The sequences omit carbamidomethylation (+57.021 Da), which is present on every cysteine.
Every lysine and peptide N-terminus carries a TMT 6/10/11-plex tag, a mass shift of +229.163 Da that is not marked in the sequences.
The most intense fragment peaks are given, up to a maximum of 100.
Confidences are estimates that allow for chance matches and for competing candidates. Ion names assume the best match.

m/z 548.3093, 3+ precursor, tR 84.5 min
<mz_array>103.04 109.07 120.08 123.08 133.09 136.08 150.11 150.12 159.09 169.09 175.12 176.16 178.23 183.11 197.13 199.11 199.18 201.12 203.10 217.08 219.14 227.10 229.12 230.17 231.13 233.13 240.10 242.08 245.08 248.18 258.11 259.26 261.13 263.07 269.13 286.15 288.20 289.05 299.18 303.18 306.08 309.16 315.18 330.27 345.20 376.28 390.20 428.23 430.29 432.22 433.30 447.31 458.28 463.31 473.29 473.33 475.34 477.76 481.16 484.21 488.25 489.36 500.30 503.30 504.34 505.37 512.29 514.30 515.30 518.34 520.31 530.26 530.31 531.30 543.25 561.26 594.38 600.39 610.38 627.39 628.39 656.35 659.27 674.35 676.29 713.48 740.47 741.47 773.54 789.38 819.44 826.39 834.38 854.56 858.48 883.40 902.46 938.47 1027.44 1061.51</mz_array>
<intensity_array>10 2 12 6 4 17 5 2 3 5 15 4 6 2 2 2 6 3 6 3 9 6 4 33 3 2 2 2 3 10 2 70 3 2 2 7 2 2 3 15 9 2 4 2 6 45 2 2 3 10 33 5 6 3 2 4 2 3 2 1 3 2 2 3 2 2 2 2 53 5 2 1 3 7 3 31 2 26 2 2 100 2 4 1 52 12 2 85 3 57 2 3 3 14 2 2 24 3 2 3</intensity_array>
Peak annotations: 628.39 is b4 | 741.47 is b5 | 789.38 is y6 | 515.30 is b3 | 676.29 is y5 | 230.17 is tag ion | 561.26 is y4 | 600.39 is a4 | 902.46 is y7 | 303.18 is y2 | 175.12 is y1 | 854.56 is b6 | 713.48 is a5 | 432.22 is y3 | 286.15 is y2-NH3 | 345.20 is b1 | 458.28 is b2 | 229.12 is internal-ID | 659.27 is y5-NH3 | 543.25 is y4-H2O | 201.12 is internal-ID-CO | 245.08 is internal-DE | 430.29 is a2 | 217.08 is internal-DE-CO | 240.10 is internal-EQ-H2O | 258.11 is internal-EQ | 610.38 is b4-H2O
Peptide matches:
1. DLGLLIIDEEQR, probable, 90%
Calculated mass: 1641.9140 Da; Precursor mass error: -4.8 ppm; Explained intensity: 59%; Backbone bonds with an ion: 11 of 11; Protein match: Transcription-repair-coupling factor (mfd, P37474); Taxon: Bacillus subtilis; Observed mass: 1641.906 Da; Residues the ladder does not order: none

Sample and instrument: organism=Bacillus subtilis PY79. Sample details: strain: PY79; material: mature spores; extract: high pH reversed-phase peptide fraction; fraction: 2. Proteolysis: trypsin. The mass spectrometer used for acquisition was Orbitrap Fusion.